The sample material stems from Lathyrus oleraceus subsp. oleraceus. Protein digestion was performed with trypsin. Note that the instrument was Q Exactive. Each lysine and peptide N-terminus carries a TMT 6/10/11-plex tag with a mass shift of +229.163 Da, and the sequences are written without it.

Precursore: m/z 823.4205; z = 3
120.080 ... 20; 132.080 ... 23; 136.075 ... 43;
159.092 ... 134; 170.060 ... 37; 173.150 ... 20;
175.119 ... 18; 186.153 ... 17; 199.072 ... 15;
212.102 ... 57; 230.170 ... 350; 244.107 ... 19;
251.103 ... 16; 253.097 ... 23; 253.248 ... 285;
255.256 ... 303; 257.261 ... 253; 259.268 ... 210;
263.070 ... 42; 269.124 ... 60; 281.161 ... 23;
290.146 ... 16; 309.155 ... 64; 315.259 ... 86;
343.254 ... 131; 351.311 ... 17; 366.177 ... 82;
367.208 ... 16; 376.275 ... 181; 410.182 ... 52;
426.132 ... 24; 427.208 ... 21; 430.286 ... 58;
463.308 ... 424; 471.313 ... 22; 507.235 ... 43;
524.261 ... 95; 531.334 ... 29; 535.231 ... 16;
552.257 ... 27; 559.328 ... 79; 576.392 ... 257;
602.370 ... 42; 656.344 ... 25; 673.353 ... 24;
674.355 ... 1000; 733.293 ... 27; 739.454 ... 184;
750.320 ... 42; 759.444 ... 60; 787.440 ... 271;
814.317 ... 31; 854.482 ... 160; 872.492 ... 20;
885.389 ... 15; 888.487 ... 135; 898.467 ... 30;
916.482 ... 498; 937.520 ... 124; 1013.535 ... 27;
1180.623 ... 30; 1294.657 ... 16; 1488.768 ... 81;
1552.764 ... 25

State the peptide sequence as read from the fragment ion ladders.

The uncharged mass of the precursor at m/z 823.4205 (3+) is 2467.240 Da.

Take water plus a proton (19.018) as the start and read the y series from the C-terminus:
y1 376.275: +357.257 = K(+229.16)
y2 463.308: +87.033 = S
y3 576.392: +113.084 = L/I
y4 739.454: +163.062 = Y
y5 854.482: +115.028 = D
y? 1552.764: +698.282 = a stretch that the mass alone does not identify
The gap from the last y ion to the whole peptide (MH+) is 915.48, which corresponds to a stretch that the mass alone does not identify

The b-ion series, read from the N-terminus, with a start of 1.007 (one proton):
b1 343.254: +342.247 = L/I with the terminal +229.16
b2 430.286: +87.032 = S
b3 559.328: +129.042 = E
b4 674.355: +115.027 = D
b5 787.440: +113.085 = L/I
b6 916.482: +129.042 = E
b7 1013.535: +97.053 = P

Between the cleavages of b 1013.535 and y 854.482, by the precursor mass: 601.24 = a stretch that the mass alone does not identify

Partial sequence: LSEDLEP{601.24}DYLSK. Any L could be I.

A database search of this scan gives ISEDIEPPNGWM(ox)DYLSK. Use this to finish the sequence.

The gap of 601.24 is PNGWM(ox), calculated 601.232.
Its calculated mass is 2467.235 Da, and the precursor gives 2467.240.

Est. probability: 98%
Fragment assignments:
mz,ion
674.355,b4
916.482,b6
463.308,y2
230.170,cleaved tag
787.440,b5
576.392,y3
739.454,y4
376.275,y1
854.482,y5
888.487,a6
159.092,immonium W
343.254,b1
937.520,y6-CH4SO
315.259,a1
366.177,int(PPNG)
1488.768,y11-CH4SO
559.328,b3
309.155,int(PPN)
759.444,a5
269.124,int(PNG)
430.286,b2
212.102,int(PN)
136.075,immonium Y
263.070,int(M(ox)D)
898.467,b6-H2O
1180.623,y8-CH4SO
531.334,a3
552.257,int(PPNGW)
1013.535,b7
656.344,b4-H2O
1552.764,y11
426.132,int(M(ox)DY)
244.107,int(GW)
1294.657,y9-CH4SO